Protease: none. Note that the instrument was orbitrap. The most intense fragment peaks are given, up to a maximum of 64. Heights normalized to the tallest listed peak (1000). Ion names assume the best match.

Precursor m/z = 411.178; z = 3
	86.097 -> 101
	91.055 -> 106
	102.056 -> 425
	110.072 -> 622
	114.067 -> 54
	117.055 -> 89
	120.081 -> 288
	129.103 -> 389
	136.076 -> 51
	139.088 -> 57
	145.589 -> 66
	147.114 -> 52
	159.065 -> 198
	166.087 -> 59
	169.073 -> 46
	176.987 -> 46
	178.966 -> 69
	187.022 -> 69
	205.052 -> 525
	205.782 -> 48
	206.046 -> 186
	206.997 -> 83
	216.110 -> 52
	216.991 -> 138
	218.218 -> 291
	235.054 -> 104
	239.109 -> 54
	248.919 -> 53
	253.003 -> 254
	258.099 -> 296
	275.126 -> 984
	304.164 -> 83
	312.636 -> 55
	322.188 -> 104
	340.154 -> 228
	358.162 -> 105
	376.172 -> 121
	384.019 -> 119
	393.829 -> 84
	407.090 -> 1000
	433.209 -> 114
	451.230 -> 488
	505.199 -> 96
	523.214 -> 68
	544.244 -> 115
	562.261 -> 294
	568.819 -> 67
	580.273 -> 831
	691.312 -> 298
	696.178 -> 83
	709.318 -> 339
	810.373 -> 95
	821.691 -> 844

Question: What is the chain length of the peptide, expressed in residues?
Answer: Its length is 9 residues.

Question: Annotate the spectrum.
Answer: 166.087: y1+ +F, 322.188: y2+ +R, 451.230: y3+ +E, 580.273: y4+ +E, 709.318: y5+ +E, 810.373: y6+ +T, 275.126: b2+ +HH, 523.214: b4+ +M[+15.9949]T, 562.261: y4-H2O+, 691.312: y5-H2O+, 358.162: b3-CH4SO+, 505.199: b4-H2O+, 102.056: imm(E), 110.072: imm(H), 120.081: imm(F)

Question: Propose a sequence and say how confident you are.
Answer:
#1 HHM[+15.9949]TEEERF, confident

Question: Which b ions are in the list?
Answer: b2 and b4.

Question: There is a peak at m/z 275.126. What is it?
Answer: m/z 275.126 represents b2+, namely the first 2 residues (HH), charge 1+.

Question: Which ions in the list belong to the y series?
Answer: y1, y2, y3, y4, y5 and y6.